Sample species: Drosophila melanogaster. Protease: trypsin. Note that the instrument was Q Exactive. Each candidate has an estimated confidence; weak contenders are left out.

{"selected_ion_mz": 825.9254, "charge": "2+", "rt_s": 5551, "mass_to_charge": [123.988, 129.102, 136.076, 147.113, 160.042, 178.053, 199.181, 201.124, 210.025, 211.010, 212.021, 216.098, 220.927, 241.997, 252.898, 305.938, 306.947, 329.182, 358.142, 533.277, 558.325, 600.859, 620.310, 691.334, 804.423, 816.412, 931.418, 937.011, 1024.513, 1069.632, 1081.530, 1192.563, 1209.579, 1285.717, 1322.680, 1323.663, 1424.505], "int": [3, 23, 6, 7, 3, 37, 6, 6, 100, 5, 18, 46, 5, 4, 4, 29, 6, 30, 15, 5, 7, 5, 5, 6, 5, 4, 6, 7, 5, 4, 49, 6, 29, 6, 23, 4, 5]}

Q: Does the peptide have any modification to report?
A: No, none.

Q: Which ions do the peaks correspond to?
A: 1081.530 (y10); 216.098 (b2); 329.182 (b3); 1209.579 (y11); 1322.680 (y12); 691.334 (y6); 136.076 (Y immonium); 1192.563 (y11-NH3); 620.310 (y5); 804.423 (y7); 1024.513 (y9); 533.277 (y4)

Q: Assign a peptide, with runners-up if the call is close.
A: SQILQGGYLASQETR (prob. 0.99)

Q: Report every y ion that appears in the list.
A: y4, y5, y6, y7, y9, y10, y11 and y12.

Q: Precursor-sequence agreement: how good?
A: Calculated m/z: 825.9259; error: -0.6 ppm.

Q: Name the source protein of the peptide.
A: histone acetyltransferase (enok, Q9W1A9), residues 383 to 397; number of other genes with the same peptide: 1.